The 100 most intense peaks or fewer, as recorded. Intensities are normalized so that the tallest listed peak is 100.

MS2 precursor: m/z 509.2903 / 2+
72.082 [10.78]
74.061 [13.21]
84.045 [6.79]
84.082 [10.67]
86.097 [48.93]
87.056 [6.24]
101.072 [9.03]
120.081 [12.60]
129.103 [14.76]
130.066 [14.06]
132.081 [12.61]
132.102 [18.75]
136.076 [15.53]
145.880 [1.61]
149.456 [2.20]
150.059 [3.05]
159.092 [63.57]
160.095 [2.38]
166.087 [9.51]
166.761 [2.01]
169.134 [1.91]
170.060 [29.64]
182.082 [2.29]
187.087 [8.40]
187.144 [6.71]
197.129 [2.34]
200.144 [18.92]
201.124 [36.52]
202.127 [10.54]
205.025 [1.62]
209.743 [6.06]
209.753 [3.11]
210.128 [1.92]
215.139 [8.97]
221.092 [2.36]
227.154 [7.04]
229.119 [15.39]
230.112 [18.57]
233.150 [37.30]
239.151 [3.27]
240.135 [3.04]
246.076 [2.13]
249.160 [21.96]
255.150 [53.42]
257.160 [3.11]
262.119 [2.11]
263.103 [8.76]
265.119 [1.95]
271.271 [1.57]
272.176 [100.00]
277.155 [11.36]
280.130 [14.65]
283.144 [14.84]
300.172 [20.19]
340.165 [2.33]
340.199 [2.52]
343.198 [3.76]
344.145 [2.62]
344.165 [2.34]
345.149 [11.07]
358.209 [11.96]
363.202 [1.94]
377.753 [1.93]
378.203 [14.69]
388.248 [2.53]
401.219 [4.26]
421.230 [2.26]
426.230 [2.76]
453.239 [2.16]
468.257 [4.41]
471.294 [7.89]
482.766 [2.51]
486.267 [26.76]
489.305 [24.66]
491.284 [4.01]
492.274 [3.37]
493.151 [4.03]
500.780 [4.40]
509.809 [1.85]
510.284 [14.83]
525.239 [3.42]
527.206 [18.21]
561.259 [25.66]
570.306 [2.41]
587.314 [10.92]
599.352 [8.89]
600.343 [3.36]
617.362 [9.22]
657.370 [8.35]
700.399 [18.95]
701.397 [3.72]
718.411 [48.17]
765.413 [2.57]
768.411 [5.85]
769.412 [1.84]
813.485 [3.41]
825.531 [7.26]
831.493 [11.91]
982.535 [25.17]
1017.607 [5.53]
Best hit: WLTQKQTL (very strong)
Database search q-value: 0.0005
Source protein: Nuclear receptor coactivator 4 (NCOA4, Q13772)
Taxon: Homo sapiens
Precursor neutral mass: 1016.566 Da
Residues the ladder does not order: none
Peak identities: y1 +L (132.102) | y2 +T (233.150) | y4 +KQ (489.305) | y5 +Q (617.362) | y6 +T (718.411) | y7 +L (831.493) | b2 +WL (300.172) | b3 +T (401.219) | b5 +QK (657.370) | y2-H2O (215.139) | y3-H2O (343.198) | y4-H2O (471.294) | y5-H2O (599.352) | y6-H2O (700.399) | y7-H2O (813.485) | b6-NH3 (768.411) | a2 (272.176) | prec-NH3^2+ (500.780) | internal-TQ (230.112) | internal-QK (257.160) | internal-TQK-H2O (340.199) | internal-TQK (358.209) | internal-TQKQ (486.267) | immonium T (74.061) | immonium Q-NH3 (84.045) | immonium K-NH3 (84.082) | immonium L/I (86.097) | immonium Q (101.072) | immonium W (159.092) | immonium W isotope (160.095) | y6-H2O isotope (701.397) | b6-NH3 isotope (769.412)

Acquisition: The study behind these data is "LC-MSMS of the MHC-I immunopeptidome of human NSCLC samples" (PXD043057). Sample species: Homo sapiens. Peptides analyzed as is, no protease digest. The mass spectrometer was orbitrap.